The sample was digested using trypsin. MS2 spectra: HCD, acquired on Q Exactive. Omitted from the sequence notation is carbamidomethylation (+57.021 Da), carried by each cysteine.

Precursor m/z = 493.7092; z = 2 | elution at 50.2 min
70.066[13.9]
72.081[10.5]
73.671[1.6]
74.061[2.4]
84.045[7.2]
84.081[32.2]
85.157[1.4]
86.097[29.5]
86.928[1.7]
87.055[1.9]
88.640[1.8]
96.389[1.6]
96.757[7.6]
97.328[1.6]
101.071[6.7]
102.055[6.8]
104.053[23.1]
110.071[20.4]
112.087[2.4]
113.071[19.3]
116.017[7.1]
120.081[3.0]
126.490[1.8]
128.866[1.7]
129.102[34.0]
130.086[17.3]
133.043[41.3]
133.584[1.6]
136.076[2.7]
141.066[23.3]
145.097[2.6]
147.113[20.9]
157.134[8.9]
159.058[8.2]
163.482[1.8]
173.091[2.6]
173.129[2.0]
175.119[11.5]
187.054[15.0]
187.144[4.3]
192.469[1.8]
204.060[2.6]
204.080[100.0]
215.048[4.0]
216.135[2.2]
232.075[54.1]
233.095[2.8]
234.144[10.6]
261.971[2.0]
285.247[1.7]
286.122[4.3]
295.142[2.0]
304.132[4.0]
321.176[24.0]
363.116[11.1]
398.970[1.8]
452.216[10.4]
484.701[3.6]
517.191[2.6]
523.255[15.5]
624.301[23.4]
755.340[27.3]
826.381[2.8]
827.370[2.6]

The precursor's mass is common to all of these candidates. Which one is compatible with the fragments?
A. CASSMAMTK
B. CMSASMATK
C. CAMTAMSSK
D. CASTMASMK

C, which is CAMTAMSSK. How many b and y ions does each candidate match? 4 for A, 2 for B, 10 for C and 4 for D.

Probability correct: 99%
Ions assigned:
74.061,T immonium
84.081,K-NH3 immonium
104.053,M immonium
129.102,y1-H2O+
130.086,y1-NH3+
133.043,a1+
145.097,internal TA-CO
147.113,y1+
173.091,internal TA
204.080,a2+
216.135,y2-H2O+
232.075,b2+
233.095,internal MT
234.144,y2+
286.122,internal AMT-H2O
304.132,internal AMT
321.176,y3+
363.116,b3+
452.216,y4+
484.701,prec-H2O++
517.191,b5-H2O+
523.255,y5+
624.301,y6+
755.340,y7+
826.381,y8+